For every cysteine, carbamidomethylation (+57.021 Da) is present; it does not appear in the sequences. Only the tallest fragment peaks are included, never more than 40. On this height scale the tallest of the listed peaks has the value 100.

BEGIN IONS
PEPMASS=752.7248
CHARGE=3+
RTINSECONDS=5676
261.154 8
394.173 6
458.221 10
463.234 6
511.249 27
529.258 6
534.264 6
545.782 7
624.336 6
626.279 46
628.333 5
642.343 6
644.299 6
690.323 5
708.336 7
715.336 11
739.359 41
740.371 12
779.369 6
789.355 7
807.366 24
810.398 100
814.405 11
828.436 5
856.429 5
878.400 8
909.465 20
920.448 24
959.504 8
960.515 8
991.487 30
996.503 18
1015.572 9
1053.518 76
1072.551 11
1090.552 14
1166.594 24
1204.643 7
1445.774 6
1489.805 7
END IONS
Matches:
- LYWADTGLAVIGSVAIDGSGYK (0.99)
Modified residues: none
Formula: C104H158N24O32
Monoisotopic mass: 2255.1474 Da
Precursor mass error: +2.3 ppm
Bonds covered: 13 of 21
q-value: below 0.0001
Order taken from the database: L1-W3, D5-G7, G18-K22
What each peak is:
y8 810.40
y11 1053.52
y6 626.28
y7 739.36
b9 991.49
y5 511.25
y12 1166.59
b8 920.45
b7 807.37
y9 909.47
y10 996.50
b10 1090.55
b10-H2O 1072.55
b7-H2O 789.36
a7 779.37
b4 534.26
b3 463.23
y13-H2O 2+ 624.34

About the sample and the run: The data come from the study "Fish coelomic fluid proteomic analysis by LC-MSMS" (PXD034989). Proteins were digested with trypsin. Instrument: timsTOF Pro.